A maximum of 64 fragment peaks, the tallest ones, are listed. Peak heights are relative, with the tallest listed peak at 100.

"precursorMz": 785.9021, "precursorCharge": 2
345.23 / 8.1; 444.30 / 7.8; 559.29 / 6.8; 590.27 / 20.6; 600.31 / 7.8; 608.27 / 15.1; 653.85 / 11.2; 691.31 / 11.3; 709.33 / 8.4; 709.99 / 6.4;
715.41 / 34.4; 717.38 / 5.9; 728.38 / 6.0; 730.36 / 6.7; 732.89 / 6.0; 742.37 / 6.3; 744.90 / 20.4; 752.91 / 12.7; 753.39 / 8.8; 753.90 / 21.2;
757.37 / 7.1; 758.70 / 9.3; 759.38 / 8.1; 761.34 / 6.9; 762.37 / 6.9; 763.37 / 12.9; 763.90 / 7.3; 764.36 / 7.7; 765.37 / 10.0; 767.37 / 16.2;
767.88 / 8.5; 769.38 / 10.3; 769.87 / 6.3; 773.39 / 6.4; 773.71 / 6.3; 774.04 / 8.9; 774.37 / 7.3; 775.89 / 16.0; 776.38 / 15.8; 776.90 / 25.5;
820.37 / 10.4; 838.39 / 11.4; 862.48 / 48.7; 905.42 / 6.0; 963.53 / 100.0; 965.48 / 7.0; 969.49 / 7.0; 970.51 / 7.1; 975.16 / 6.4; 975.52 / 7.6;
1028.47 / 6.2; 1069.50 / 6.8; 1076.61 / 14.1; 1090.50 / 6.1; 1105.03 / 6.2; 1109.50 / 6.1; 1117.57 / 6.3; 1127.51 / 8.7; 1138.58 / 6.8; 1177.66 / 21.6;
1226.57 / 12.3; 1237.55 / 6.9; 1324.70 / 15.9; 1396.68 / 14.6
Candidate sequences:
- M(ox)VM(ox)TLTFGDVVAVR (99%)
Modifications: oxidation on M1 and oxidation on M3 | Calculated mass: 1569.7895 Da | Precursor error: +0.1 ppm | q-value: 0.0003 | From protein: Fatty acid-binding protein, brain (FABP7, O15540) | Residues: 114-127 | Protein's organism: Homo sapiens | Observed mass: 1569.790 Da
Ion assignments:
- y3, 345.23
- y4, 444.30
- b5-H2O, 590.27
- b5, 608.27
- y12-H2O++, 653.85
- b6-H2O, 691.31
- b6, 709.33
- y7, 715.41
- parent-CH4SO++, 753.90
- parent-H2O++, 776.90
- b7-H2O, 838.39
- y8, 862.48
- y9, 963.53
- y10, 1076.61
- b10-H2O, 1109.50
- b10, 1127.51
- y11, 1177.66
- b11, 1226.57
- y12, 1324.70
- b13, 1396.68

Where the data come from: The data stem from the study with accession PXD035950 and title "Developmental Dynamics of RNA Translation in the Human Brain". Sample organism: Homo sapiens. Recorded for this sample: material: cerebral cortex; time: adult. Digest: trypsin. Acquisition details: instrument LTQ Orbitrap Velos, fragmentation CID.